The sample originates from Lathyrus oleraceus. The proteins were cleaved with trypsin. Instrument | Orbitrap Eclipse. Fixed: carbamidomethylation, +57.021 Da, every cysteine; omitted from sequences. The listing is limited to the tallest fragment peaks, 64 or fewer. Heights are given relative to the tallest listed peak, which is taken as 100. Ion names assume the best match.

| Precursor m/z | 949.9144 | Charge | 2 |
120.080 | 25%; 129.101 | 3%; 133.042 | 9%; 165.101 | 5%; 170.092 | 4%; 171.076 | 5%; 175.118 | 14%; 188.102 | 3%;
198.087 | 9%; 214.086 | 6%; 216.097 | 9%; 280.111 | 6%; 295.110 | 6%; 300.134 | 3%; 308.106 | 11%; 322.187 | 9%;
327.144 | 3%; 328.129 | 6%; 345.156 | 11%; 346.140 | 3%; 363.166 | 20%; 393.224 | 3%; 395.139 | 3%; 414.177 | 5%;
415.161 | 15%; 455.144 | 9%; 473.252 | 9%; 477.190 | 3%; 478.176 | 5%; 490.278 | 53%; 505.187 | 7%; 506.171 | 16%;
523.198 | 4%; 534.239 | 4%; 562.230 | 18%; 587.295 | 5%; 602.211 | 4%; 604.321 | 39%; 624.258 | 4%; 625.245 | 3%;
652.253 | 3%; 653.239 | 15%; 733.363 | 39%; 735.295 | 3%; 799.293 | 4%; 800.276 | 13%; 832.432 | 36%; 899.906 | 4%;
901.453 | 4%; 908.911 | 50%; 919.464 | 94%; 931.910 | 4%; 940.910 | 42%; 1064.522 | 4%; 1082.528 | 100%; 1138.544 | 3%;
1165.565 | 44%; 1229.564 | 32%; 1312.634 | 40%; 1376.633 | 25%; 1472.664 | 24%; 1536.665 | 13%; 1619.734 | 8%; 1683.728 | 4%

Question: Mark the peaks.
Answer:
ion	m/z
immonium F	120.08
immonium C(cam)	133.04
y1	175.12
a2	188.10
b2-H2O	198.09
b2	216.10
int FC-CO	280.11
int FM(ox)	295.11
int FC	308.11
y2	322.19
b3-H2O	345.16
b3-NH3	346.14
b3	363.17
y3	393.22
int SFC	395.14
int CFM(ox)	455.14
y4-NH3	473.25
y4	490.28
b4-H2O	505.19
b4-NH3	506.17
b4	523.20
y5-NH3	587.30
int FCFM(ox)	602.21
y5	604.32
b5-H2O	652.25
b5-NH3	653.24
y6	733.36
b6-H2O	799.29
b6-NH3	800.28
y7	832.43
y8-H2O	901.45
y8	919.46
precursor-H2O(2+)	940.91
y9-H2O	1064.52
y9	1082.53
y10-CH4SO	1165.57
y10	1229.56
y11-CH4SO	1312.63
y11	1376.63
y12-CH4SO	1472.66
y12	1536.67
y13-CH4SO	1619.73
y13	1683.73

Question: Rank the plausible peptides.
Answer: QSFCFM(ox)YSVENPAFR
Probability correct: 99%

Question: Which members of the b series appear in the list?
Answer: b2, b3 and b4.

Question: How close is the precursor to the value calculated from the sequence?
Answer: Theoretical m/z 949.9136; mass error +0.8 ppm.

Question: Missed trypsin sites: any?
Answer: No site was missed.